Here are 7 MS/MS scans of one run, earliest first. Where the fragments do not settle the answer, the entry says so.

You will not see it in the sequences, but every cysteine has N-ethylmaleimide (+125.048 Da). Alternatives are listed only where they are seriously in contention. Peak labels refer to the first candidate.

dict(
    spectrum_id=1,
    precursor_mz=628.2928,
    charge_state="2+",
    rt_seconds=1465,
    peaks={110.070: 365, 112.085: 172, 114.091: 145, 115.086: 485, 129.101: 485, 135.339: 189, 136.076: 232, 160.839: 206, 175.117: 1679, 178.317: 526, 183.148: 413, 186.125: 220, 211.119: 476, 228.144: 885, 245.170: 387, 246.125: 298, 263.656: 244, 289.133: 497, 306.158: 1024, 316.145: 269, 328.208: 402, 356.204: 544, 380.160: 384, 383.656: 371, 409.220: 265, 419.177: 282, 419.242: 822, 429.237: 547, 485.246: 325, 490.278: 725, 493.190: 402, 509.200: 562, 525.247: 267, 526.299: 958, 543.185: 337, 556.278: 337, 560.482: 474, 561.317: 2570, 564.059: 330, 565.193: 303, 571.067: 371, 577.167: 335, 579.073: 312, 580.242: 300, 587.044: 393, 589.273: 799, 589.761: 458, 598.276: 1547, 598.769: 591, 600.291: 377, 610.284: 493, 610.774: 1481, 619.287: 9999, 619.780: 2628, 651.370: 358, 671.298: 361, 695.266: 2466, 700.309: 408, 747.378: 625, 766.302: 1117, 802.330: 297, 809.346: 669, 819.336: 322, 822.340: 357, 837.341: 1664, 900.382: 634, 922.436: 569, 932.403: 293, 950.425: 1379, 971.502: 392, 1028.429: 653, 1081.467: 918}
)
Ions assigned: Imm-R-NH3 at 112.085 | y1 at 175.117 | b2-NH3 at 211.119 | b2 at 228.144 | y2-NH3 at 289.133 | y2 at 306.158 | a3 at 328.208 | b3 at 356.204 | b7++ at 383.656 | b8++ at 419.177 | y3 at 419.242 | y4 at 490.278 | b4 at 509.200 | y5 at 561.317 | b5 at 580.242 | p-H2O++ at 619.287 | p-NH3++ at 619.780 | b6 at 695.266 | y7 at 747.378 | b7 at 766.302 | a8 at 809.346 | b8-H2O at 819.336 | b8 at 837.341 | y8 at 900.382 | b9-H2O at 932.403 | b9 at 950.425 | y9 at 1028.429 | b10 at 1081.467
Assignment: ARQEADAAIMR plus an aluminium ion in place of three protons (+23.958 Da), site not determined - very likely, 90%

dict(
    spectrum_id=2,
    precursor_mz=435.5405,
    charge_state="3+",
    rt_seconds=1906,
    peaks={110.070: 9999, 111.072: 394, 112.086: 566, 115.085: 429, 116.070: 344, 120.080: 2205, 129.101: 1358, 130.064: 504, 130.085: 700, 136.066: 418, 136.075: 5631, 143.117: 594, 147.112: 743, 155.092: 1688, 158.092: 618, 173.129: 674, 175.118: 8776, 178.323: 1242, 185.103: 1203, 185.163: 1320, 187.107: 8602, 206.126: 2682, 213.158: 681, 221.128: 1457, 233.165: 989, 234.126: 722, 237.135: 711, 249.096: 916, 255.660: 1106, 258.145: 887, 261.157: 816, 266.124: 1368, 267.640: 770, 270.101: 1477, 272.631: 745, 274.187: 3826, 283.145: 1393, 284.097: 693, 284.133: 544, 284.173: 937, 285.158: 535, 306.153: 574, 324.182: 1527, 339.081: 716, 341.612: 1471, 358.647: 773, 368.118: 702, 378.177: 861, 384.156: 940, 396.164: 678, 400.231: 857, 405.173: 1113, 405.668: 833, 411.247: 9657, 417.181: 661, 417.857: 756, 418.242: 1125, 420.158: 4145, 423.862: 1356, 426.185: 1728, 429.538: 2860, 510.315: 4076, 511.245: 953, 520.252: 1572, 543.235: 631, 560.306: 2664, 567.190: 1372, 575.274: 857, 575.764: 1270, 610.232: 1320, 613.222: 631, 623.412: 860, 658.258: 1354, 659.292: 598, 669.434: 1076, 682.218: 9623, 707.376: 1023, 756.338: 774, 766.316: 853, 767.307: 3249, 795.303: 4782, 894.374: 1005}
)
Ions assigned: Imm-H at 110.070 | Imm-H 13C at 111.072 | Imm-R-NH3 at 112.086 | Imm-Y at 136.075 | y1-NH3 at 158.092 | y1 at 175.118 | internal-IV-CO at 185.163 | y3++ at 206.126 | internal-IV at 213.158 | internal-VH at 237.135 | b2-NH3 at 249.096 | y4++ at 255.660 | b2 at 266.124 | y2 at 274.187 | b6++ at 341.612 | y3 at 411.247 | p-H2O+++ at 429.538 | y4 at 510.315 | y9-H2O++ at 511.245 | y9++ at 520.252 | b5 at 543.235 | y10-H2O++ at 575.274 | y10-NH3++ at 575.764 | b6 at 682.218 | a7 at 767.307 | b7 at 795.303 | b8 at 894.374
Assignment: HQGGYDIVHVR + an aluminium ion in place of three protons (+23.958 Da) (site open) - very likely, 90%

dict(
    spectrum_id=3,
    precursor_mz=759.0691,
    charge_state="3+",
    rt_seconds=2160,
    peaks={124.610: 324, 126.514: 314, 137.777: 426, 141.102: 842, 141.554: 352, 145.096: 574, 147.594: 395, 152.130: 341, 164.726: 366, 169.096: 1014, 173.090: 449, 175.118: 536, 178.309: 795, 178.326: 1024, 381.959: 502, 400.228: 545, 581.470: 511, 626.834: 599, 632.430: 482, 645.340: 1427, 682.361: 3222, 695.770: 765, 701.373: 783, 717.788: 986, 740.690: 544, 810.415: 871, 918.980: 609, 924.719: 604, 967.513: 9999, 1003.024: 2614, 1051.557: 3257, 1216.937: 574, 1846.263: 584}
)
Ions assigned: internal-AP-CO at 141.102 | a2 at 145.096 | internal-AP at 169.096 | b2 at 173.090 | y1 at 175.118 | y3 at 400.228 | y6 at 682.361 | y20+++ at 701.373 | y7 at 810.415 | y17++ at 918.980 | y18++ at 967.513 | y19++ at 1003.024 | y20++ at 1051.557
Assignment: TAPAPASTRQPLSSVQPGQPQR picked at isotope +1 - very likely, 90%
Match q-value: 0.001 | Order not shown by the fragments: T1-A2, A6-V15, P17-Q19, P20-Q21

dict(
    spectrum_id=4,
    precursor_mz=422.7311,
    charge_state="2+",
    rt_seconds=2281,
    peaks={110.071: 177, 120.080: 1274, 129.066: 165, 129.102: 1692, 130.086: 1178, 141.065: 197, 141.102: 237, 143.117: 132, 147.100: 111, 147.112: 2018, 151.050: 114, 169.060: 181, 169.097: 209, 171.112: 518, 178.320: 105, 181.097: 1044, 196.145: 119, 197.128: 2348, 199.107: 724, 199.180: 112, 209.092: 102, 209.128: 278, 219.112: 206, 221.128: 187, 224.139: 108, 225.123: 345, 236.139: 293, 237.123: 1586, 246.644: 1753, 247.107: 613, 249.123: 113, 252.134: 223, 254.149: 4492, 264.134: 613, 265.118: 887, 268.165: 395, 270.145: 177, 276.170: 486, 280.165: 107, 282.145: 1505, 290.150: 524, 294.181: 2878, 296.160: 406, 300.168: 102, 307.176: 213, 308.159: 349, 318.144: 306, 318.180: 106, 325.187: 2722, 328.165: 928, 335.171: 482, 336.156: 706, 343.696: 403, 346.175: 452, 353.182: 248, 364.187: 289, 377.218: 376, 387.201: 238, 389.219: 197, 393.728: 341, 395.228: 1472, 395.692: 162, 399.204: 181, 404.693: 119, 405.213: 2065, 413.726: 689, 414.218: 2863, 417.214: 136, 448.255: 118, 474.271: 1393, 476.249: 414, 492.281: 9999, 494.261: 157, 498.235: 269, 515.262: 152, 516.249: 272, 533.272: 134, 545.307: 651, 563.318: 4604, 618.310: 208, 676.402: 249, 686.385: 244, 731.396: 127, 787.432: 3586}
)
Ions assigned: Imm-F at 120.080 | y1-H2O at 129.102 | y1-NH3 at 130.086 | a2 at 141.065 | internal-AP-CO at 141.102 | y1 at 147.112 | b2-H2O at 151.050 | b2 at 169.060 | internal-AP at 169.097 | internal-PT-CO at 171.112 | internal-PT-H2O at 181.097 | internal-Q(-17.03)L-CO at 197.128 | internal-PT at 199.107 | internal-TF-CO at 221.128 | internal-Q(-17.03)L at 225.123 | y4++ at 246.644 | internal-TF at 249.123 | internal-APT-H2O at 252.134 | a3 at 254.149 | b3-H2O at 264.134 | b3-NH3 at 265.118 | internal-APT at 270.145 | y2-H2O at 276.170 | b3 at 282.145 | y2 at 294.181 | internal-Q(-17.03)LA at 296.160 | a4 at 325.187 | internal-PTF-H2O at 328.165 | b4-H2O at 335.171 | b4-NH3 at 336.156 | internal-PTF at 346.175 | b4 at 353.182 | y3-H2O at 377.218 | y3 at 395.228 | p-H2O++ at 413.726 | p-NH3++ at 414.218 | internal-APTF at 417.214 | y4-H2O at 474.271 | y4 at 492.281 | b6-H2O at 533.272 | y5-H2O at 545.307 | y5 at 563.318 | y6 at 676.402 | y7 at 787.432
Assignment: GQ(-17.03)LAPTFK - likely, 70%

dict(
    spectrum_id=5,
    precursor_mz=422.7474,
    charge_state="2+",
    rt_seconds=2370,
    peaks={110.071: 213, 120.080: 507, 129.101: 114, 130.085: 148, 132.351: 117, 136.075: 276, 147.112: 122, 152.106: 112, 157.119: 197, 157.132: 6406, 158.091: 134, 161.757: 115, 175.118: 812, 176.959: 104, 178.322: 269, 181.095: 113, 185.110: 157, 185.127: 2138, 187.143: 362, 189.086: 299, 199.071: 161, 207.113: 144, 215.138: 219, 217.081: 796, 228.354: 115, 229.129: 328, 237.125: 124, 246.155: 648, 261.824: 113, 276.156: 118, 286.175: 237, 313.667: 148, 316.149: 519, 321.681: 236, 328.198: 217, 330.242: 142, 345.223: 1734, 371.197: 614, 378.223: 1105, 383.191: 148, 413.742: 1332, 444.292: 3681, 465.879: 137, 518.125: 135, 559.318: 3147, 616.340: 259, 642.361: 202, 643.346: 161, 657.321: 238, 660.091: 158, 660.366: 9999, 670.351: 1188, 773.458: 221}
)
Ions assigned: a2 at 157.132 | y1-NH3 at 158.091 | y1 at 175.118 | b2 at 185.127 | internal-LT-CO at 187.143 | internal-TD-CO at 189.086 | internal-TD-H2O at 199.071 | internal-LT at 215.138 | internal-TD at 217.081 | y2-NH3 at 229.129 | y2 at 246.155 | b3 at 286.175 | internal-TDV at 316.149 | y6-H2O++ at 321.681 | y3-NH3 at 328.198 | y3 at 345.223 | y7-H2O++ at 378.223 | b4-H2O at 383.191 | p-H2O++ at 413.742 | y4 at 444.292 | y5 at 559.318 | y6-H2O at 642.361 | y6-NH3 at 643.346 | y6 at 660.366 | y7 at 773.458
Assignment: ALTDVVAR - near certain, 99%
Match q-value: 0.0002 | Order not shown by the fragments: none

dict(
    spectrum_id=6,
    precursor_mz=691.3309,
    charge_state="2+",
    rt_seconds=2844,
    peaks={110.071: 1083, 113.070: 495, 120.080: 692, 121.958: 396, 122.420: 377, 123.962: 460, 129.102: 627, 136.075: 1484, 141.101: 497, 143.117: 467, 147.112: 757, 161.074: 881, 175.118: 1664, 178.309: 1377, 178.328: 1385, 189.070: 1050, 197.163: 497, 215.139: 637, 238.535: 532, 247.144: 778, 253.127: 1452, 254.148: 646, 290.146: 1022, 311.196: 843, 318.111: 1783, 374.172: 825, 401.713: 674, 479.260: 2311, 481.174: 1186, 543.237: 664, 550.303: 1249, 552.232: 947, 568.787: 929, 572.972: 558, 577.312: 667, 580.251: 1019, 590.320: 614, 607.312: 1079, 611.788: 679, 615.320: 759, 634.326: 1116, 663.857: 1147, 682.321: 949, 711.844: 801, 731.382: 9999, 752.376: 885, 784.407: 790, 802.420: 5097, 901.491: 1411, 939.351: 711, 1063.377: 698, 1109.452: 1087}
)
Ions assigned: Imm-H at 110.071 | Imm-Y at 136.075 | a2 at 161.074 | b2 at 189.070 | y2 at 253.127 | internal-GPV at 254.148 | b3 at 318.111 | y8++ at 401.713 | internal-PGPVQ at 479.260 | b4 at 481.174 | y5 at 577.312 | b5 at 580.251 | y6 at 634.326 | p-H2O++ at 682.321 | y7 at 731.382 | y8 at 802.420 | y9 at 901.491
Assignment: GMEYVAPGPVQPH - near certain, 99%
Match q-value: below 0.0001 | Order not shown by the fragments: G1-M2, P9-Q11, P12-H13

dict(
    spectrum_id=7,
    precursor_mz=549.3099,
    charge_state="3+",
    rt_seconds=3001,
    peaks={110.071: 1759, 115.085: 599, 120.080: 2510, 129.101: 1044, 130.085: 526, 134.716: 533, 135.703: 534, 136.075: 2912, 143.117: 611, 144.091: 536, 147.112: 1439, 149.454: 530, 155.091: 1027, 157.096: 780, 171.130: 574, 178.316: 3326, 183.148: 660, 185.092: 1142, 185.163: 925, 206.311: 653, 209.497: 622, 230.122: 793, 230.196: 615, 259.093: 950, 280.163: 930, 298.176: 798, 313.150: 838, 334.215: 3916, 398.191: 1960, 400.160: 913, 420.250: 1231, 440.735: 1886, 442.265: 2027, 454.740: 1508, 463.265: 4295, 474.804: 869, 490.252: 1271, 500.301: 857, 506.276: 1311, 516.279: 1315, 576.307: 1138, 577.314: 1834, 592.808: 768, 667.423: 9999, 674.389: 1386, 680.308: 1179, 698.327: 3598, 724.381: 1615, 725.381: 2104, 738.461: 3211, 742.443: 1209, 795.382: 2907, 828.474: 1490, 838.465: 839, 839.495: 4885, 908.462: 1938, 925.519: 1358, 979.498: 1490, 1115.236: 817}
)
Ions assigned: Imm-H at 110.071 | Imm-F at 120.080 | y1-H2O at 129.101 | y1-NH3 at 130.085 | a2 at 143.117 | y1 at 147.112 | y6++ at 334.215 | b7++ at 398.191 | internal-HFD at 400.160 | b8++ at 454.740 | y9++ at 474.804 | b9++ at 490.252 | y6 at 667.423 | y12++ at 674.389 | b6-H2O at 680.308 | b6 at 698.327 | y7 at 738.461 | b7 at 795.382 | b8 at 908.462 | b9 at 979.498
Assignment: GLQHFDPLAPARPVK - very likely, 90%
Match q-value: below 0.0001 | Order not shown by the fragments: G1-Q3, H4-D6, P10-V14

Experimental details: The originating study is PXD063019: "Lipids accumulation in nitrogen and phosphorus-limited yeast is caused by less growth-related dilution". The study covers Yarrowia lipolytica and Rhodotorula toruloides. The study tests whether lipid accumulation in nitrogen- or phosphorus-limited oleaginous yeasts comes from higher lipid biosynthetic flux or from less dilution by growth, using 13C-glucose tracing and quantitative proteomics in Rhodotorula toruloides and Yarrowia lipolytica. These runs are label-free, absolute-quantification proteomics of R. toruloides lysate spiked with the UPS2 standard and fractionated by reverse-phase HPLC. Conditions of this sample: strain: IFO0880; material: cells; method: label-free data-dependent acquisition, Orbitrap Fusion Lumos. Cleavage enzyme: trypsin. Method used for fragmentation: HCD.